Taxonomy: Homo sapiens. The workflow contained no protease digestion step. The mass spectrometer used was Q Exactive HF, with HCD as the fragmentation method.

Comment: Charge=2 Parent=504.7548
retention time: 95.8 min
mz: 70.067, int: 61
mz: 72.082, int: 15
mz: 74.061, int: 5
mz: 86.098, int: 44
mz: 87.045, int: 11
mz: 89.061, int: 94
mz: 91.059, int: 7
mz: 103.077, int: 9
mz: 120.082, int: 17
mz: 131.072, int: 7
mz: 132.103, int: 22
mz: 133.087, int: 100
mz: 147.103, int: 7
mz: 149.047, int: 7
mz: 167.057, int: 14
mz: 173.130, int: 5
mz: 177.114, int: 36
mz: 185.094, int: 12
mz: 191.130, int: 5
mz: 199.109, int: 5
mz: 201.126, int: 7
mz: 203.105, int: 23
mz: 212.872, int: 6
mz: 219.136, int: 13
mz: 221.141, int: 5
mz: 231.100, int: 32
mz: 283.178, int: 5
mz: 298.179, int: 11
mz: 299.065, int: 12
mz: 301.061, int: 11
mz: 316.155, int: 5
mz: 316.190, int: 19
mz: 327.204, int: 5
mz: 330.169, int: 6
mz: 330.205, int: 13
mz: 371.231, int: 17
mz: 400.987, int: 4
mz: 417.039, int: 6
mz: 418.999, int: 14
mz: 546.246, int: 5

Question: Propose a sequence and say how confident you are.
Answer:
* TEVTDFPSL (prob. 99%)

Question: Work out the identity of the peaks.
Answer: y1 +L (132.10), y2 +S (219.14), y3 +P (316.19), b2 +TE (231.10), b3 +V (330.17), b5 +TD (546.25), y2-H2O (201.13), y3-H2O (298.18), a1 (74.06), a2 (203.11), int. VTD (316.16), immonium P (70.07), immonium V (72.08), immonium L/I (86.10), immonium F (120.08)